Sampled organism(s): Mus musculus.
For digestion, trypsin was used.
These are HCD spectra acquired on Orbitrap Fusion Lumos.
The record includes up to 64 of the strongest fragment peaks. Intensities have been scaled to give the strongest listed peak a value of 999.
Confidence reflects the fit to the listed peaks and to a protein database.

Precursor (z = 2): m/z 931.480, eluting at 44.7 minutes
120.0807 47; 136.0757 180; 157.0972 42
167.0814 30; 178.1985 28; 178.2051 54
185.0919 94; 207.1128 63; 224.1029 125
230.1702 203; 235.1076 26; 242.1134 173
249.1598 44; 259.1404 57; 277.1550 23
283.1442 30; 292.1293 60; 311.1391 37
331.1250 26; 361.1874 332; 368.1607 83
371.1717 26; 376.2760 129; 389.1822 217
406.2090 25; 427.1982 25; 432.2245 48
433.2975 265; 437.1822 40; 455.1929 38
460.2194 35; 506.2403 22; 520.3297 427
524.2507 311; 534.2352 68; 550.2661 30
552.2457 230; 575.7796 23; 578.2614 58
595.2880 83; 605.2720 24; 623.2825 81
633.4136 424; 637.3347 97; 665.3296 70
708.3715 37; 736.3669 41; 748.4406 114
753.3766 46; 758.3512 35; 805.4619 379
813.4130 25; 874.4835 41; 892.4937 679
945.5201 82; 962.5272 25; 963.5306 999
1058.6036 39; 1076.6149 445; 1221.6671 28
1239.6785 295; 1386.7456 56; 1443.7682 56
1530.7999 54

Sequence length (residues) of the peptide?
16 residues long.

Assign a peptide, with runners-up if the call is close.
* YAPSGFYIASGDISGK[+229.1629] (prob. 0.99)

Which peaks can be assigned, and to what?
* 963.5306 = y8
* 892.4937 = y7
* 1076.6149 = y9
* 520.3297 = y3
* 633.4136 = y4
* 805.4619 = y6
* 1239.6785 = y10
* 433.2975 = y2
* 552.2457 = PSGFY internal
* 389.1822 = PSGF internal
* 230.1702 = whole tag
* 136.0757 = Imm-Y
* 242.1134 = PSG internal
* 376.2760 = y1
* 224.1029 = PSG-H2O internal
* 748.4406 = y5
* 185.0919 = PS internal
* 595.2880 = a6
* 368.1607 = GFY internal
* 945.5201 = y8-H2O
* 623.2825 = b6
* 665.3296 = PSGFYI internal
* 207.1128 = a2
* 292.1293 = SGF internal
* 1443.7682 = y12
* 1386.7456 = y11
* 1530.7999 = y13
* 120.0807 = Imm-F
* 249.1598 = YI-CO internal
* 157.0972 = PS-CO internal
* 874.4835 = y7-H2O
* 1058.6036 = y9-H2O
* 455.1929 = SGFY internal
* 311.1391 = FY internal
* 167.0814 = PS-H2O internal
* 283.1442 = FY-CO internal
* 1221.6671 = y10-H2O
* 235.1076 = b2
* 331.1250 = ASGD internal
* 605.2720 = b6-H2O
* 277.1550 = YI internal

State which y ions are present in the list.
y1, y2, y3, y4, y5, y6, y7, y8, y9, y10, y11, y12 and y13.

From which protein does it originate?
WD repeat-containing protein 1 (Wdr1, O88342), residues 66 to 81.

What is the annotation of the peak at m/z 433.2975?
The peak at m/z 433.2975 comes from y2, that is, the last 2 residues (GK), charge 1+.

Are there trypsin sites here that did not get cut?
Zero.